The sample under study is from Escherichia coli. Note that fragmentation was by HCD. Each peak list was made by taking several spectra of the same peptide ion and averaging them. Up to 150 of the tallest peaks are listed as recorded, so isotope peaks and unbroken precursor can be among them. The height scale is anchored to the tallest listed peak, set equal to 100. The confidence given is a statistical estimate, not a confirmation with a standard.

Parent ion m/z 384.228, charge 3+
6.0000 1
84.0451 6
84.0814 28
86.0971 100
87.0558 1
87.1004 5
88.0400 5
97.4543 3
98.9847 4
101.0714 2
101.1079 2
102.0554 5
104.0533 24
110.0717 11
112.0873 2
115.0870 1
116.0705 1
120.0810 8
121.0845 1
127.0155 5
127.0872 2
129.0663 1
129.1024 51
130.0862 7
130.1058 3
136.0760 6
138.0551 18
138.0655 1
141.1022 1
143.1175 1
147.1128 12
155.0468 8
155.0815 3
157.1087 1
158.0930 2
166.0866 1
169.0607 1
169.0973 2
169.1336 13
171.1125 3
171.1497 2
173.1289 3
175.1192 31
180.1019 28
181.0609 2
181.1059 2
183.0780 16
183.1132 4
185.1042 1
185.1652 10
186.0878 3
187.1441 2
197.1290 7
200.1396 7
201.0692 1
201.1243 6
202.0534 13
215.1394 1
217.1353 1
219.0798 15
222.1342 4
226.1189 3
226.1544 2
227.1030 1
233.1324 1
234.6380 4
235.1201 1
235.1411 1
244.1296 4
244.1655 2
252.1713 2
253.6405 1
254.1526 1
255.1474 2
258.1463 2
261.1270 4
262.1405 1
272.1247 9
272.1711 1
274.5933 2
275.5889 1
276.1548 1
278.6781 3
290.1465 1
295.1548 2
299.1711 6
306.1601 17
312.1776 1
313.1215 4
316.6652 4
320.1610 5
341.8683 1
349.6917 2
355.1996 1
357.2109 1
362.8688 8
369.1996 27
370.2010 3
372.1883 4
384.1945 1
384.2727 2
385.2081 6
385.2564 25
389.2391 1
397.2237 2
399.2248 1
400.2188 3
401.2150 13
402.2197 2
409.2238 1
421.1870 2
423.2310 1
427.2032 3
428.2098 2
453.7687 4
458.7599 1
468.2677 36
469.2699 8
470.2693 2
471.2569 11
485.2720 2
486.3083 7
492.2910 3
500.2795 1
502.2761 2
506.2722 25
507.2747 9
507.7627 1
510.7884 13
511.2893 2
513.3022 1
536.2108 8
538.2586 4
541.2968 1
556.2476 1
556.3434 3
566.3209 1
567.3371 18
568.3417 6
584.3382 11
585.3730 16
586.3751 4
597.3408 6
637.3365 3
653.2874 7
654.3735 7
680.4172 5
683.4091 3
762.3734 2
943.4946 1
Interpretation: AKN[Deamidated]GVIVVGHR [almost certain]
Modifications: deamidation on N3; Molecular formula: C50H87N17O14; Intensity explained: 37%; Source protein: Glutamate/aspartate import solute-binding protein (gltI, P37902); Location: 37-47; Residues whose order the peaks leave open: A1-K2, N3-G4
Identified fragments: 84.0814 Imm-K-NH3, 86.0971 Imm-L/I, 87.1004 Imm-L/I M+1, 101.1079 Imm-K, 110.0717 Imm-H, 112.0873 Imm-R-NH3, 157.1087 y1-H2O+, 175.1192 y1+, 183.1132 b2-NH3+, 185.1042 y3++, 200.1396 b2+, 234.6380 y4++, 235.1411 y4++ M+1, 272.1247 int N[Deamidated]GV, 295.1548 y2-NH3+, 312.1776 y2+, 369.1996 y3+, 370.2010 y3+ M+1, 372.1883 b4+, 385.2081 int N[Deamidated]GVI, 400.2188 int KN[Deamidated]GV, 468.2677 y4+, 469.2699 y4+ M+1, 470.2693 y4+ M+2, 471.2569 b5+, 556.3434 a6+, 567.3371 y5+, 568.3417 y5+ M+1, 584.3382 b6+, 680.4172 y6+, 683.4091 b7+